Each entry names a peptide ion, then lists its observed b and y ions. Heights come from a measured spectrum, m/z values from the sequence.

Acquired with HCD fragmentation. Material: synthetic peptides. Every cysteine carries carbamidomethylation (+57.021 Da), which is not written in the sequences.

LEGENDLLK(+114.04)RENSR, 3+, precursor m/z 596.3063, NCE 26
243.134 ... 0.130 <b2+>
300.155 ... 0.010 <b3+>
429.198 ... 0.010 <b4+>
565.325 ... 0.050 <y8++>
622.839 ... 0.020 <y9++>
679.860 ... 0.100 <y10++>
744.382 ... 0.080 <y11++>
772.892 ... 1.000 <y12++>
837.414 ... 0.310 <y13++>

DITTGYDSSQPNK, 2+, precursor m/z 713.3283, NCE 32
147.113 ... 0.060 <y1+>
229.118 ... 0.490 <b2+>
261.156 ... 0.090 <y2+>
330.166 ... 0.150 <b3+>
358.208 ... 1.000 <y3+>
486.267 ... 0.040 <y4+>
488.235 ... 0.030 <b5+>
548.749 ... 0.020 <y10++>
573.299 ... 0.090 <y5+>
599.273 ... 0.010 <y11++>
660.331 ... 0.260 <y6+>
775.358 ... 0.390 <y7+>
938.421 ... 0.270 <y8+>
995.443 ... 0.770 <y9+>
1096.491 ... 0.420 <y10+>
1197.538 ... 0.330 <y11+>

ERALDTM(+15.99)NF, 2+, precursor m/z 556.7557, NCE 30
166.086 ... 0.600 <y1+>
280.129 ... 0.520 <y2+>
286.151 ... 0.080 <b2+>
343.677 ... 0.060 <b6++>
357.188 ... 0.070 <b3+>
417.195 ... 0.170 <b7++>
427.165 ... 0.070 <y3+>
470.272 ... 0.370 <b4+>
474.216 ... 0.050 <b8++>
528.212 ... 0.040 <y4+>
585.299 ... 0.690 <b5+>
686.347 ... 0.610 <b6+>
833.382 ... 1.000 <b7+>
947.425 ... 0.360 <b8+>